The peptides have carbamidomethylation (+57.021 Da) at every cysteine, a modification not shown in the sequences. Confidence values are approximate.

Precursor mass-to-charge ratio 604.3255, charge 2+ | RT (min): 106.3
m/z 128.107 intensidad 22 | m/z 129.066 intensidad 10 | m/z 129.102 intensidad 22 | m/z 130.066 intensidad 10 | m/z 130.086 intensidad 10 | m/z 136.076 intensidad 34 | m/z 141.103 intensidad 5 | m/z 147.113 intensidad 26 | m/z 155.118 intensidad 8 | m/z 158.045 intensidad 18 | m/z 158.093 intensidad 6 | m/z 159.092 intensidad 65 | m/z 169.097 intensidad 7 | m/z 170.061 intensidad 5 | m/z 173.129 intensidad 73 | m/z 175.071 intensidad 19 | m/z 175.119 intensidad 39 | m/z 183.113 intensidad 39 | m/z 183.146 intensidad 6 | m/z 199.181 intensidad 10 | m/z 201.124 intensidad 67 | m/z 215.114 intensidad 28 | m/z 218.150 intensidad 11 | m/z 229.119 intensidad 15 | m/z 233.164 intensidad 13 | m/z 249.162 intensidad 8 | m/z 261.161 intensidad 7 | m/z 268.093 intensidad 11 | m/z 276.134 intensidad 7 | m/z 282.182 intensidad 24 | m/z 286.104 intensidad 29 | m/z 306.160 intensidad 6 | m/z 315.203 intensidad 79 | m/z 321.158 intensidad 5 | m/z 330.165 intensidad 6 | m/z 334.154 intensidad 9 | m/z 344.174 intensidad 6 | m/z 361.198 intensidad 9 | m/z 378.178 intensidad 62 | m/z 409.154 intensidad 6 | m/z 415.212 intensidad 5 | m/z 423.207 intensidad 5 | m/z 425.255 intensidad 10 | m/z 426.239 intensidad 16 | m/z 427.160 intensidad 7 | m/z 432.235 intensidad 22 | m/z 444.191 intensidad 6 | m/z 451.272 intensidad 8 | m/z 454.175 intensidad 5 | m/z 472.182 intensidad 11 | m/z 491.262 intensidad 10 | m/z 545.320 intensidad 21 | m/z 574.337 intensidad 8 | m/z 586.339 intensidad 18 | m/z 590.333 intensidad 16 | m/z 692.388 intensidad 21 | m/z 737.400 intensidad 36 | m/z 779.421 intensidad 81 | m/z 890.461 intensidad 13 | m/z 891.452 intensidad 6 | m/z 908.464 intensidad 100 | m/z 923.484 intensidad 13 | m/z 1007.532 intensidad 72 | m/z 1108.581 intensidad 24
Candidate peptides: {"VTVESFLAWR": "99%"}
Modified residues: none; Formula: C57H86N14O15; Calculated mass: 1206.6397 Da; Precursor error: -2.7 ppm; Cleavages seen: 9 of 9; Species: Bombyx mori; Measured neutral mass: 1206.636 Da; Order taken from the database: none
Matched peaks:
158.09 → y_1-NH3
159.09 → immonium W
173.13 → a_2
175.12 → y_1
183.11 → b_2-H2O
201.12 → b_2
229.12 → internal-VE
233.16 → internal-FL-CO
261.16 → internal-FL
282.18 → b_3-H2O
330.17 → internal-TVE
344.17 → y_2-NH3
361.20 → y_2
415.21 → y_3-NH3
432.24 → y_3
545.32 → y_4
692.39 → y_5
779.42 → y_6
890.46 → y_7-H2O
908.46 → y_7
1007.53 → y_8
1108.58 → y_9

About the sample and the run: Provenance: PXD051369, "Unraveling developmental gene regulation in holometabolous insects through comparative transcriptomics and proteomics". Species sampled: Bombyx mori. Recorded for this sample: material: whole animal; time: egg, freshly laid (white); stage: egg. The protein sample was treated with trypsin for digestion. Setup: Orbitrap Exploris 480, HCD.